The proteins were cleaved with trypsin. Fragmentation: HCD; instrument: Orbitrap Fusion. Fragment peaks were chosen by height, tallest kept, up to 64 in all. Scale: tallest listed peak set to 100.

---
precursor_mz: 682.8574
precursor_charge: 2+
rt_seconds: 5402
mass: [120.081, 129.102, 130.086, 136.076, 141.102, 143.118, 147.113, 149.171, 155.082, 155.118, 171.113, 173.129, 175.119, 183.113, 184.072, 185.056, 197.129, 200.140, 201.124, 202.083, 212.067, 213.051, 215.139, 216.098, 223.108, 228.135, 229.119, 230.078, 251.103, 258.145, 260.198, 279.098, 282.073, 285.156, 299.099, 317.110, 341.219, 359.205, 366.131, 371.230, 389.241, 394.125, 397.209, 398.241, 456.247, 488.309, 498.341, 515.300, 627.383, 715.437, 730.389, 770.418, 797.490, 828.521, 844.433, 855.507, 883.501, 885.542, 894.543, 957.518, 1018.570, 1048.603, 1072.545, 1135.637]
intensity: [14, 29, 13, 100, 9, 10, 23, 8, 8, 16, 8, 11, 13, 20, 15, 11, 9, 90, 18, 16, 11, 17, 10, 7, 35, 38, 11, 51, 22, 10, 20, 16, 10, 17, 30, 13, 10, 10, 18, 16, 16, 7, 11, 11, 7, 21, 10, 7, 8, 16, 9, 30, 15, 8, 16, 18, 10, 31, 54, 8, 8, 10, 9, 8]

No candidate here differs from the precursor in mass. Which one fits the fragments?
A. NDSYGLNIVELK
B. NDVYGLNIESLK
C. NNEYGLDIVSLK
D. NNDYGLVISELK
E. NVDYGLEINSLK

A, peptide NDSYGLNIVELK.

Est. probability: 99%
Labelled peaks: 136.076 is imm Y, 230.078 is b2+, 885.542 is y8+, 299.099 is b3-H2O+, 129.102 is y1-H2O+, 147.113 is y1+, 488.309 is y4+, 260.198 is y2+, 366.131 is internal DSY, 285.156 is internal GLN, 213.051 is b2-NH3+, 371.230 is y3-H2O+, 715.437 is y6+, 389.241 is y3+, 202.083 is a2+, 130.086 is y1-NH3+, 317.110 is b3+, 398.241 is internal GLNI, 212.067 is b2-H2O+, 1048.603 is y9+, 341.219 is internal LNI, 828.521 is y7+, 1135.637 is y10+, 456.247 is internal NIVE